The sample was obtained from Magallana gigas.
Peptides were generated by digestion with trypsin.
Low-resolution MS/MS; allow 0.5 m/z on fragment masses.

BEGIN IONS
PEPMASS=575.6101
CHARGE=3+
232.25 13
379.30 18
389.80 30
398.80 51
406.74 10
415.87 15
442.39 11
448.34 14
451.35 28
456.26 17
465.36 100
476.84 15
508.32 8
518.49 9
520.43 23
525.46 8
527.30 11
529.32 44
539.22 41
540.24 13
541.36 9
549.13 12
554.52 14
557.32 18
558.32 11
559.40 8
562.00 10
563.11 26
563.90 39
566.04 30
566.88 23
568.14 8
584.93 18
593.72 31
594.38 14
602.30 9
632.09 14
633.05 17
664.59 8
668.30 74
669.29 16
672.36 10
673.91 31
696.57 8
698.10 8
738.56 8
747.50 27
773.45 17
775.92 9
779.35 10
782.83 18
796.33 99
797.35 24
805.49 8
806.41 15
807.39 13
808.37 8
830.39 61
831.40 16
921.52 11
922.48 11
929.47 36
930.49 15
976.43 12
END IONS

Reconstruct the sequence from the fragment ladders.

Precursor neutral mass is 1723.808 Da (m/z 575.6101, charge state 3+).

From a start of water plus a proton (19.018), the y ions read from the C-terminal end:
y2 232.25: +213.23 = a gap that may be G + R, or N + V (this step gives no order)
y3 379.30: +147.05 = F
y4 539.22: +159.92 = C(+57.02)
y5 668.30: +129.08 = E
y6 796.33: +128.03 = K/Q
From the last y ion up to MH+: 928.49 = a stretch of undetermined residues

From the N-terminus, the b series, with one proton (1.007) as its origin:
b ion 456.26: +455.25 = a stretch of undetermined residues
b ion 557.32: +101.06 = T
b ion 672.36: +115.04 = D
b ion 773.45: +101.09 = T
b ion 830.39: +56.94 = G
b ion 929.47: +99.08 = V

Combined: <gap 455.25>TDTGV(K/Q)EC[Carbamidomethyl]F<gap 213.23>. These steps give only the mass of each gap.

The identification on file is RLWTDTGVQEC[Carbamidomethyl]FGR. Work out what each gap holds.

The gap of 455.25 is RLW, calculated 455.264.
The gap of 213.23 is GR, calculated 213.123.
The peptide's calculated mass is 1723.810 Da.

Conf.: confident, 99%
Assignments:
b8^2	465.36
y6	796.33
y5	668.30
b7	830.39
y6^2	398.80
b9^2	529.32
y4	539.22
b8	929.47
b11^2	673.91
b10^2	593.72
b12^2	747.50
y6 M+1	797.35
b9-H2O^2	520.43
y3	379.30
y10^2 or b10-H2O^2	584.93
b4	557.32
b6	773.45
b3	456.26
b7 M+1	831.40
y5 M+1	669.29
b8 M+1	930.49
y8^2	476.84
b7^2	415.87
y7^2	448.34
y2	232.25
y9^2	527.30
b7-H2O^2	406.74
b5	672.36
y6-NH3	779.35
b13^2 or y13-H2O^2	775.92